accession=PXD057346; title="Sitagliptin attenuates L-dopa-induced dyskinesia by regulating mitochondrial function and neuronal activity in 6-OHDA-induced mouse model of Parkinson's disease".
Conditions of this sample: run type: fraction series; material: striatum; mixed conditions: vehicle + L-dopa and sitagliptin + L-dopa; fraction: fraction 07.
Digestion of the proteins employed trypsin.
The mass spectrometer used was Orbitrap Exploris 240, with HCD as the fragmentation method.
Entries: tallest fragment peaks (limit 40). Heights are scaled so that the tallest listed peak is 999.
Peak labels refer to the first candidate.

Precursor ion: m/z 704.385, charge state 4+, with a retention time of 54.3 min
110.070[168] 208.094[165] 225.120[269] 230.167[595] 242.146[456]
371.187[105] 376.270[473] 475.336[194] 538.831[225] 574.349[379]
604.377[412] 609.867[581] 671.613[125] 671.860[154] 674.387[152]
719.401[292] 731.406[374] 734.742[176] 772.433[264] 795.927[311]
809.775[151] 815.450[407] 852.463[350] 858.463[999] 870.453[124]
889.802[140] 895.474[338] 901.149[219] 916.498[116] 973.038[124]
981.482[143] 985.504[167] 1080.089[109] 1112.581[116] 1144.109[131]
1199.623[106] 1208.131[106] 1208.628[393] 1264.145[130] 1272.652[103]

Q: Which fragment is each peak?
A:
376.270	y1
475.336	y2
604.377	y3
719.401	y4
538.831	y5++
574.349	y6++
609.867	y7++
674.387	y8++
731.406	y9++
795.927	y10++
852.463	y11++
916.498	y12++
973.038	y13++
734.742	y15+++
772.433	y16+++
815.450	y17+++
858.463	y18+++
901.149	y19+++
242.146	b2
371.187	b3
870.453	b7
225.120	b2-NH3
230.167	tag ion

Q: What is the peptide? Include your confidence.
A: {"IQEELTRLQIENEAAK[TMT6plex]DEVK[TMT6plex]": "99%"}

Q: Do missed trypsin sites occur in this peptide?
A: The missed-cleavage count is 2, with no cut after R7 and K16.

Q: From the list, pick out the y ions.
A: y1, y2, y3, y4, y5, y6, y7, y8, y9, y10, y11, y12, y13, y15, y16, y17, y18 and y19.

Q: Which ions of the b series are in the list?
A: b2, b3 and b7.